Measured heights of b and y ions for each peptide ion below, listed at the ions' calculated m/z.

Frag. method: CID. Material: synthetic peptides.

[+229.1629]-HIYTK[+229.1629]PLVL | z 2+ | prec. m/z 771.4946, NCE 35
231.170:0.01 (y2),
367.229:0.22 (b1),
372.716:0.01 (b4++),
399.786:0.02 (y5++),
441.307:0.04 (y4),
480.313:0.17 (b2),
551.345:0.52 (b5++),
599.871:0.04 (b6++),
643.377:0.12 (b3),
656.413:0.55 (b7++),
705.947:1.00 (b8++),
744.424:0.10 (b4),
798.565:0.05 (y5),
899.613:0.11 (y6),
1062.676:0.31 (y7),
1101.682:0.07 (b5),
1175.760:0.19 (y8)

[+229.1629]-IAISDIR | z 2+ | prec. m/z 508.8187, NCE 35
175.119:0.04 (y1),
288.203:0.90 (y2),
343.254:0.02 (b1),
527.375:0.01 (b3),
674.383:0.01 (y6),
729.434:1.00 (b5),
842.518:0.01 (b6)

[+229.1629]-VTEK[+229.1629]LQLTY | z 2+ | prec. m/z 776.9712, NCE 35
283.129:0.02 (y2),
329.239:0.08 (b1),
430.286:0.10 (b2),
458.797:0.09 (b4++),
515.339:0.14 (b5++),
524.271:0.17 (y4),
559.329:0.09 (b3),
579.368:1.00 (b6++),
635.910:0.96 (b7++),
637.356:0.03 (y5),
686.434:0.81 (b8++),
916.587:0.05 (b4),
994.613:0.09 (y6),
1029.671:0.07 (b5),
1123.656:0.03 (y7),
1157.729:0.05 (b6),
1224.704:0.17 (y8),
1270.813:0.02 (b7)

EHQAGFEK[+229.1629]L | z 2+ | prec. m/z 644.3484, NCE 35
267.109:0.44 (b2),
383.239:0.03 (y4++),
395.167:0.37 (b3),
400.172:0.03 (b7++),
411.750:0.07 (y5++),
466.204:0.24 (b4),
489.360:0.46 (y2),
511.298:0.20 (y7++),
523.226:0.07 (b5),
578.801:1.00 (b8++),
579.827:0.86 (y8++),
618.402:0.66 (y3),
670.294:0.20 (b6),
765.471:0.28 (y4),
799.337:0.14 (b7),
822.492:0.94 (y5),
893.529:0.99 (y6),
1021.588:0.73 (y7),
1158.647:0.03 (y8)

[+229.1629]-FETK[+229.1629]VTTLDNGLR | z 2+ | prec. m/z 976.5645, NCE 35
344.193:0.05 (y6++),
345.224:0.03 (y3),
377.239:0.14 (b1),
394.717:0.03 (y7++),
459.267:0.76 (y4),
494.775:0.02 (y9++),
506.281:0.10 (b2),
574.294:0.06 (y5),
607.329:0.06 (b3),
633.379:0.06 (b7++),
687.378:0.10 (y6),
689.921:0.10 (b8++),
723.927:0.22 (y11++),
747.434:0.32 (b9++),
788.426:0.21 (y7),
804.456:0.24 (b10++),
832.967:0.21 (b11++),
889.474:0.56 (y8),
964.587:0.16 (b4),
988.542:0.08 (y9),
1063.655:0.19 (b5),
1164.703:0.11 (b6),
1265.751:0.05 (b7),
1345.800:0.06 (y10),
1378.835:0.06 (b8),
1446.848:0.13 (y11),
1493.862:1.00 (b9),
1575.890:0.19 (y12),
1607.905:0.06 (b10),
1664.926:0.05 (b11),
1778.010:0.14 (b12)

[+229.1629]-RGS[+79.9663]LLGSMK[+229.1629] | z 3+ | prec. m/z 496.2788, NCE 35
193.639:0.01 (b1++),
222.150:0.01 (b2++),
305.649:0.09 (b3++),
362.191:0.05 (b4++),
376.276:0.18 (y1),
382.731:0.01 (y5++),
418.733:0.63 (b5++),
439.273:0.05 (y6++),
443.293:0.01 (b2),
447.244:1.00 (b6++),
490.760:0.44 (b7++),
507.316:0.14 (y2),
556.280:0.03 (b8++),
594.348:0.20 (y3),
610.291:0.01 (b3),
651.370:0.66 (y4),
764.454:0.11 (y5),
836.459:0.21 (b5),
877.538:0.04 (y6)

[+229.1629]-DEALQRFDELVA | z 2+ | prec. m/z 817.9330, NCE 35
345.197:0.10 (b1),
471.764:0.06 (b6++),
474.240:0.08 (b2),
545.277:0.09 (b3),
546.277:0.01 (y5),
602.812:0.89 (b8++),
658.361:0.12 (b4),
667.333:0.45 (b9++),
723.875:0.65 (b10++),
773.409:1.00 (b11++),
786.419:0.08 (b5),
849.446:0.03 (y7),
942.521:0.01 (b6),
977.505:0.03 (y8),
1090.589:0.04 (y9),
1161.626:0.10 (y10),
1204.616:0.02 (b8),
1290.669:0.10 (y11),
1333.659:0.02 (b9),
1446.743:0.03 (b10)

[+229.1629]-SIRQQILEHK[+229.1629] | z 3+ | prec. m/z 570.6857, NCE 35
188.642:0.01 (y1++),
257.171:0.15 (y2++),
293.697:0.07 (b3++),
317.202:0.03 (b1),
321.692:0.04 (y3++),
357.727:0.11 (b4++),
376.276:0.60 (y1),
378.234:0.07 (y4++),
421.756:0.13 (b5++),
430.286:0.07 (b2),
434.776:0.04 (y5++),
478.298:0.18 (b6++),
498.806:0.05 (y6++),
513.335:0.49 (y2),
534.840:1.00 (b7++),
562.835:0.14 (y7++),
586.387:0.11 (b3),
599.361:0.75 (b8++),
640.885:0.07 (y8++),
642.377:0.22 (y3),
667.891:0.42 (b9++),
697.427:0.11 (y9++),
714.446:0.02 (b4),
755.461:0.20 (y4),
842.505:0.02 (b5),
868.545:0.05 (y5),
955.589:0.03 (b6),
996.604:0.02 (y6),
1068.673:0.02 (b7),
1124.662:0.01 (y7),
1197.715:0.10 (b8),
1334.774:0.02 (b9)

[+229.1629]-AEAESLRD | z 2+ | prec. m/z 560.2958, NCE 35
290.146:0.03 (y2),
301.207:0.07 (b1),
345.674:0.02 (y6++),
403.230:0.04 (y3),
430.250:0.23 (b2),
490.262:0.38 (y4),
493.777:1.00 (b7++),
501.287:0.15 (b3),
619.305:0.03 (y5),
630.330:0.48 (b4),
690.342:0.24 (y6),
717.362:0.26 (b5),
819.384:0.09 (y7),
830.446:0.17 (b6)

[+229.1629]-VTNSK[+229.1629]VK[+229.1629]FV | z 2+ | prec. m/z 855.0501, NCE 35
329.239:0.12 (b1),
430.286:0.05 (b2),
494.813:0.05 (b5++),
539.873:0.02 (y5++),
544.329:0.12 (b3),
583.389:0.04 (y6++),
622.413:0.31 (y3),
631.361:0.06 (b4),
640.411:0.08 (y7++),
690.934:0.36 (y8++),
721.481:0.16 (y4),
722.976:0.89 (b7++),
796.511:1.00 (b8++),
988.619:0.18 (b5),
1078.739:0.07 (y5),
1087.688:0.21 (b6),
1165.771:0.12 (y6),
1279.814:0.11 (y7),
1380.861:0.32 (y8)

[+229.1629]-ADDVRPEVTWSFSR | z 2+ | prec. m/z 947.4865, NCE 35
301.207:0.01 (b1),
416.234:0.13 (b2),
496.251:0.02 (y4),
531.261:0.41 (b3),
554.775:0.01 (y9++),
630.330:0.03 (b4),
632.825:0.02 (y10++),
682.331:1.00 (y5),
739.873:0.30 (y12++),
743.380:0.03 (b11++),
783.378:0.03 (y6),
786.431:0.08 (b5),
797.386:0.03 (y13++),
816.915:0.03 (b12++),
860.431:0.09 (b13++),
882.447:0.14 (y7),
883.484:0.06 (b6),
1011.489:0.01 (y8),
1012.526:0.07 (b7),
1108.542:0.29 (y9),
1111.594:0.02 (b8),
1264.643:0.01 (y10),
1363.712:0.24 (y11),
1478.739:0.05 (y12),
1719.854:0.02 (b13)